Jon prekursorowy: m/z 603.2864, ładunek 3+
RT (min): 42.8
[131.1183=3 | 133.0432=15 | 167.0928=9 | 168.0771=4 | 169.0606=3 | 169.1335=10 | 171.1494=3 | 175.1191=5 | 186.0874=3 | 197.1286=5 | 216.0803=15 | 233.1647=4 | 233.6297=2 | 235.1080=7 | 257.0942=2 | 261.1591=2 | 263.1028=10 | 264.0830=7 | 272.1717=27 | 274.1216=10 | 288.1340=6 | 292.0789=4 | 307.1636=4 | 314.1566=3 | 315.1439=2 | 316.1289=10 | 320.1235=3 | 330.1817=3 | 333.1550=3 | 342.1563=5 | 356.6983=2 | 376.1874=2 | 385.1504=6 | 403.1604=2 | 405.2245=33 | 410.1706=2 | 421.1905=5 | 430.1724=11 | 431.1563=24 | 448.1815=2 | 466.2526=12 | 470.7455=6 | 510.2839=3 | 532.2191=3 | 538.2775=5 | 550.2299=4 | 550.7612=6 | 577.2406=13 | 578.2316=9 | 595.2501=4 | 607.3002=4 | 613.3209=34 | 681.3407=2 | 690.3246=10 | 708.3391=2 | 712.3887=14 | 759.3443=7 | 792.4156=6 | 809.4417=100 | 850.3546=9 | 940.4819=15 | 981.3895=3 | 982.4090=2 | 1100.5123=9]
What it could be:
* QGFDFLC(cam)MPVFH(cam)PR (0.90)
Modified residues: carbamidomethylation on C7 and carbamidomethylation on H12 | Theoretical neutral mass: 1806.8334 Da | Precursor mass error: +2.2 ppm | Intensity explained: 86% | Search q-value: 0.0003 | Source protein: Protein arginine N-methyltransferase 5 (PRMT5, O14744) | Residues: 36-49 | Species: Homo sapiens
Peak identities: {"809.4417": "y6", "613.3209": "y4", "405.2245": "y6^2", "272.1717": "y2", "431.1563": "b4-NH3", "133.0432": "immonium C(cam)", "940.4819": "y7", "712.3887": "y5", "577.2406": "b5-H2O", "466.2526": "y3", "430.1724": "b4-H2O", "690.3246": "b6-H2O", "316.1289": "b3-NH3", "169.1335": "int PV-CO", "263.1028": "int FD", "274.1216": "int LC(cam)", "850.3546": "b7-H2O", "1100.5123": "y8", "264.0830": "int C(cam)M-CO", "235.1080": "int FD-CO", "792.4156": "y6-NH3", "470.7455": "y7^2", "550.7612": "y8^2", "175.1191": "y1", "421.1905": "int FLC(cam)", "197.1286": "int PV", "538.2775": "int PVFH(cam)", "342.1563": "int FH(cam)", "607.3002": "y9^2", "307.1636": "y4^2", "595.2501": "b5", "233.1647": "int FL-CO", "168.0771": "b2-H2O", "292.0789": "int C(cam)M", "333.1550": "b3", "186.0874": "b2", "981.3895": "b8-H2O", "320.1235": "int GFD", "169.0606": "b2-NH3", "315.1439": "b3-H2O", "708.3391": "b6", "261.1591": "int FL", "356.6983": "y5^2", "376.1874": "int DFL", "410.1706": "int FDF", "233.6297": "y3^2", "448.1815": "b4"}

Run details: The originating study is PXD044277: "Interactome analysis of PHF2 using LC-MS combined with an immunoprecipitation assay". Organism: Homo sapiens. Conditions of this sample: strain: HepG2; material: cells; genotype: overexpression of Flag/SBP-tagged PHF2; extract: anti-Flag affinity pull-down; treatment: bait: Flag/SBP-PHF2. Proteins were digested with trypsin. Peptides were fragmented with HCD and the spectra were recorded on Q Exactive.